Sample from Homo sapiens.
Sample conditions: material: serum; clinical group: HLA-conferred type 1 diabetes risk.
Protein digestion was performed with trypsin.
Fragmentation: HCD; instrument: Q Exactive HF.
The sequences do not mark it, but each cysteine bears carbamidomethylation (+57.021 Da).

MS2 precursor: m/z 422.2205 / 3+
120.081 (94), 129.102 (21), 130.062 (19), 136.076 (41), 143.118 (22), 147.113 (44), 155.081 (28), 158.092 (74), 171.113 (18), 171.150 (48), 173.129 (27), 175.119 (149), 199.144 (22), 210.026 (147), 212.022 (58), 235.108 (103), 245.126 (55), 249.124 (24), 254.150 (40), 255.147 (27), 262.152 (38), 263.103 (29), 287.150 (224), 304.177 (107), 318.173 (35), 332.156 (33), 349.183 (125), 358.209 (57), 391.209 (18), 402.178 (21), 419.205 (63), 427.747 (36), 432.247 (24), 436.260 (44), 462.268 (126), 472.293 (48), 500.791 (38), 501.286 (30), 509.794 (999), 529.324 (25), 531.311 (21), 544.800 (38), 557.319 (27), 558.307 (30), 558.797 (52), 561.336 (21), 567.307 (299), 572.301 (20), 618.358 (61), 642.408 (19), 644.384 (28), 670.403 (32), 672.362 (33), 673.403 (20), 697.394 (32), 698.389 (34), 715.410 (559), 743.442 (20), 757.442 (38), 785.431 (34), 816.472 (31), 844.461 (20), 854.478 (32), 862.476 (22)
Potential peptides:
* MN[Deamidated]FRPGVLSSR	high, 99%
Molecular formula: C54H89N17O16S | Monoisotopic mass: 1263.6394 Da | Explained intensity: 72% | Bonds covered: 10 of 10 | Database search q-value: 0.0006 | Source protein: Inter-alpha-trypsin inhibitor heavy chain H4 (ITIH4, Q14624) | Observed mass: 1263.640 Da
Marked peaks:
175.119  y(1)
262.152  y(2)
349.183  y(3)
462.268  y(4)
561.336  y(5)
618.358  y(6)
715.410  y(7)
358.209  y(7)^2
436.260  y(8)^2
509.794  y(9)^2
567.307  y(10)^2
158.092  y(1)-NH3
245.126  y(2)-NH3
332.156  y(3)-NH3
697.394  y(7)-H2O
698.389  y(7)-NH3
854.478  y(8)-NH3
427.747  y(8)-NH3^2
500.791  y(9)-H2O^2
501.286  y(9)-NH3^2
558.307  y(10)-H2O^2
558.797  y(10)-NH3^2
155.081  internal PG
235.108  internal N[Deamidated]F-CO
254.150  internal PGV
263.103  internal N[Deamidated]F
304.177  internal FR
419.205  internal N[Deamidated]FR
120.081  Imm-F